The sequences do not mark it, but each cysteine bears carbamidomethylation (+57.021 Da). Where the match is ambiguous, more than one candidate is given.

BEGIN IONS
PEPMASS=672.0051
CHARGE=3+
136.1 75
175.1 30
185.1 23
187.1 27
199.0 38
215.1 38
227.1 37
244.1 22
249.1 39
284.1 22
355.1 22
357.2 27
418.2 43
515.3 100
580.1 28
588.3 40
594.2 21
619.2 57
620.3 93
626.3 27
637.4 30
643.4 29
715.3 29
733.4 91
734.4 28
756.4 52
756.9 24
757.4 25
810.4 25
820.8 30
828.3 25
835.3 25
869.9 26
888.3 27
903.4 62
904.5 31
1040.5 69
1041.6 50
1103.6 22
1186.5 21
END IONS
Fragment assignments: 175.1 -> y1; 418.2 -> y4; 515.3 -> y5; 643.4 -> y6; 756.4 -> y7; 903.4 -> y8; 1040.5 -> y9; 756.9 -> y13(2+); 820.8 -> y14(2+); 869.9 -> y15(2+); 580.1 -> y15(3+); 244.1 -> y2-18; 626.3 -> y6-17; 357.2 -> b3-17; 715.3 -> b6-17; 249.1 -> a2; 136.1 -> immonium Y; 904.5 -> y8 iso1; 1041.6 -> y9 iso1
Call: IYPEDNEIHFIQPGVSR (99%)
Modified residues: none | Elemental formula: C91H136N24O28 | Theoretical neutral mass: 2012.9956 Da | Error: -1.1 ppm | Bonds covered: 10 of 16 | Species: Trichodesmium erythraeum | Precursor neutral mass: 2012.993 Da | Residues the ladder does not order: I1-Y2, D5-I8, G14-S16

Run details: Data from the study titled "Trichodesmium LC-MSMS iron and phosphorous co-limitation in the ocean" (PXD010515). Biological source: Trichodesmium erythraeum IMS101. Sample details: strain: IMS101. Protease used: trypsin. Acquired on Orbitrap Fusion. Fragment m/z values are accurate only to about 0.5.